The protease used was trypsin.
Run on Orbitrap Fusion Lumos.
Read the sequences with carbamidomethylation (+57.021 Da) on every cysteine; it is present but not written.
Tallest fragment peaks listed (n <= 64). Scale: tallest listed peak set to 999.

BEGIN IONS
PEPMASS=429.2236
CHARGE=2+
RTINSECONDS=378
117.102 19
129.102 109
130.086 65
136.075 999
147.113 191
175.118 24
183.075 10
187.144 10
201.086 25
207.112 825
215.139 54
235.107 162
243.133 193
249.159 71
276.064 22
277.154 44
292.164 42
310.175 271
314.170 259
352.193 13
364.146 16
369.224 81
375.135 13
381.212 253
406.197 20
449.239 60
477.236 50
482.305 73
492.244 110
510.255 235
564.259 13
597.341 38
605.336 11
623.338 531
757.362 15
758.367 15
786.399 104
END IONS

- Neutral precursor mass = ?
  856.433 Da, obtained as 2 × (m/z − 1.00728).

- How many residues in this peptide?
  7 residues long.

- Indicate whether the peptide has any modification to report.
  None to report.

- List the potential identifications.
  AYLEAYK
Match confidence: 99%

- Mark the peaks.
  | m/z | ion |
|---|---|
| 129.102 | y1-H2O |
| 130.086 | y1-NH3 |
| 136.075 | Imm-Y |
| 147.113 | y1 |
| 183.075 | int(EA-H2O) |
| 201.086 | int(EA) |
| 207.112 | a2 |
| 215.139 | int(LE-CO) |
| 235.107 | b2 |
| 243.133 | int(LE) |
| 249.159 | int(YL-CO) |
| 277.154 | int(YL) |
| 292.164 | y2-H2O |
| 310.175 | y2 |
| 314.170 | int(LEA) |
| 381.212 | y3 |
| 406.197 | int(YLE) |
| 449.239 | a4 |
| 477.236 | b4 |
| 492.244 | y4-H2O |
| 510.255 | y4 |
| 623.338 | y5 |
| 786.399 | y6 |

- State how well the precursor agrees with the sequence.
  That is an error of -0.5 ppm, since the calculated m/z is 429.2238.